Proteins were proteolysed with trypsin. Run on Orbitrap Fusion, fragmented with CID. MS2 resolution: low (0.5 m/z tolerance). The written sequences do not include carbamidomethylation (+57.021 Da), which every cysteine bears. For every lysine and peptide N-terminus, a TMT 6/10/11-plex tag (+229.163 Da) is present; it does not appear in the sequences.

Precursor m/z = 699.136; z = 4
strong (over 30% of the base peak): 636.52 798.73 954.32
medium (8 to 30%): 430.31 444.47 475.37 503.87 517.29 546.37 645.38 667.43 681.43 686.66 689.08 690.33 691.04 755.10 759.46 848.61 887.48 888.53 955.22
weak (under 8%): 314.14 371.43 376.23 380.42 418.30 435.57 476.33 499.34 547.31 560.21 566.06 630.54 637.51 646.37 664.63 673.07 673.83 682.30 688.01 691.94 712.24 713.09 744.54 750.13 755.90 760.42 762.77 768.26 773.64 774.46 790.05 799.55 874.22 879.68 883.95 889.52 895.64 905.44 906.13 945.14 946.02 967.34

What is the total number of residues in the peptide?
A total of 22 residues.

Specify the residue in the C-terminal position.
Lysine (K)

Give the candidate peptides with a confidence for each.
TVSQNQPDVSHTSRPSPSIAVK (confidence 99%)

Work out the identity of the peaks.
376.23 -> y1 | 430.31 -> b2 | 444.47 -> b6^2 | 475.37 -> y2 | 476.33 -> y2+i | 499.34 -> b3-18 | 503.87 -> y12^3 | 517.29 -> b3 | 546.37 -> y3 | 547.31 -> y3+i | 636.52 -> y16^3 | 645.38 -> b4 | 646.37 -> b4+i | 686.66 -> y11^2 | 755.10 -> y12^2 | 759.46 -> b5 | 760.42 -> b5+i | 798.73 -> y13^2 | 883.95 -> b14^2 | 887.48 -> b6 | 888.53 -> b6+i | 954.32 -> y16^2

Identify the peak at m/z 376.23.
The ion y1 accounts for m/z 376.23: the last residue (K), charge 1+.

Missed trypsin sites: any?
It has none.